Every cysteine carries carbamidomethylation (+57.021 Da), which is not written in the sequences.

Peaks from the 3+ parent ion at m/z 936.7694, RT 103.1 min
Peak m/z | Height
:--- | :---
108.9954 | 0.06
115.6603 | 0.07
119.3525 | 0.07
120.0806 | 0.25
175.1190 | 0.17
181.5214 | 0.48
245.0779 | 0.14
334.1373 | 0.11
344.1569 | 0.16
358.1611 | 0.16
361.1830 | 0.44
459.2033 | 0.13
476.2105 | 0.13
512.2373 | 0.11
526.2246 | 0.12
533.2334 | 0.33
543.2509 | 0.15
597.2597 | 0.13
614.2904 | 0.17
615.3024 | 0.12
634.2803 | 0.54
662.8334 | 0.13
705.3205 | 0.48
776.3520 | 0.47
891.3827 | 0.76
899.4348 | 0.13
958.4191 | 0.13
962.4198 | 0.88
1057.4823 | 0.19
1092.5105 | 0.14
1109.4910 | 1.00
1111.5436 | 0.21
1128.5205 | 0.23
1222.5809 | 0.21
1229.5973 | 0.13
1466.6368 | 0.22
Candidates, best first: {"SAANAQASEQVATLDELFADAATGDGER": "99%"}
Modifications: none
Elemental formula: C115H182N34O48
Mass error: +0.6 ppm
Bonds covered: 19 of 27
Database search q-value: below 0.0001
From protein: Arginyl-tRNA synthetase (TGME49_270690, S8GIW4)
Order taken from the database: S1-N4, A5-Q6, S8-Q10, D15-E16, G26-E27
Peak annotations:
mz,ion
120.0806,F immonium
175.1190,y1
245.0779,int(DE)
334.1373,int(FAD)
344.1569,b4
358.1611,int(LDE)
361.1830,y3
476.2105,y4
526.2246,b6-NH3
533.2334,y5
543.2509,b6
597.2597,b7-NH3
614.2904,b7
634.2803,y6
705.3205,y7
776.3520,y8
891.3827,y9
958.4191,b10
962.4198,y10
1057.4823,b11
1109.4910,y11
1128.5205,b12
1222.5809,y12
1229.5973,b13
1466.6368,y14

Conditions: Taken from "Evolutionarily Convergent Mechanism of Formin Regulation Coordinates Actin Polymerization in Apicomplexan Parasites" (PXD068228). The specimen is from Toxoplasma gondii ME49. The sample: strain: ME49; extract: in-gel tryptic digest. The sample was digested using trypsin. Instrument | Orbitrap Eclipse.